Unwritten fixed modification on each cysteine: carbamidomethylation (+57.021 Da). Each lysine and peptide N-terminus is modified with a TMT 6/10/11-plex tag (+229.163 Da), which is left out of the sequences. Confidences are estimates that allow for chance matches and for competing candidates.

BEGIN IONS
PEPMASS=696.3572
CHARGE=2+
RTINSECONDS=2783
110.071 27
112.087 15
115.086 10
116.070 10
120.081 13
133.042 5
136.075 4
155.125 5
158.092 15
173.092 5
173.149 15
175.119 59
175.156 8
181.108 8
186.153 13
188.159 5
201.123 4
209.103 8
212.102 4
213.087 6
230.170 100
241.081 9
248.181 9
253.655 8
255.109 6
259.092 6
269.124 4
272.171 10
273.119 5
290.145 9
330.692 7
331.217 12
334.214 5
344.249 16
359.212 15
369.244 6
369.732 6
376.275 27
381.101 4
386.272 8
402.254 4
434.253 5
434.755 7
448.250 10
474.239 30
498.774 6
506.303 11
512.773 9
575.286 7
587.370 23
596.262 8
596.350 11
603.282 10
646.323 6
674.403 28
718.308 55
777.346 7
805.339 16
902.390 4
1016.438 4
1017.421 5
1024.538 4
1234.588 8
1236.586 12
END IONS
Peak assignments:
intact tag: 230.170
a1: 331.217
b1: 359.212
y1: 376.275
b2: 474.239
a3: 575.286
y3: 587.370
b3: 603.282
y4: 674.403
b4: 718.308
a5: 777.346
b5: 805.339
b6: 902.390
b7: 1016.438
Peptide call: EDEDSPNK (confidence 99%)
Modified residues: only the fixed ones | Chemical formula: C52[13C]8H96N12[15N]2O23 | Theoretical neutral mass: 1390.6982 Da | Precursor error: +1.2 ppm | Cleavages seen: 7 of 7 | From protein: Large ribosomal subunit protein eL31 (RPL31, P62899) | Protein positions: 94-101 | Measured neutral mass: 1390.700 Da | Cleavage: one end was not made by the enzyme | Order not fixed by the main ion series: none

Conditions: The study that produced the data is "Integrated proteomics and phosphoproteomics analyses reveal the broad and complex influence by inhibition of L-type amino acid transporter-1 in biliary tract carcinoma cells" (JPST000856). Sample organism: Homo sapiens. The sample: strain: KKU-055; material: biliary tract cancer cells; extract: whole proteome. Proteins were subjected to digestion with trypsin. Spectra from Q Exactive.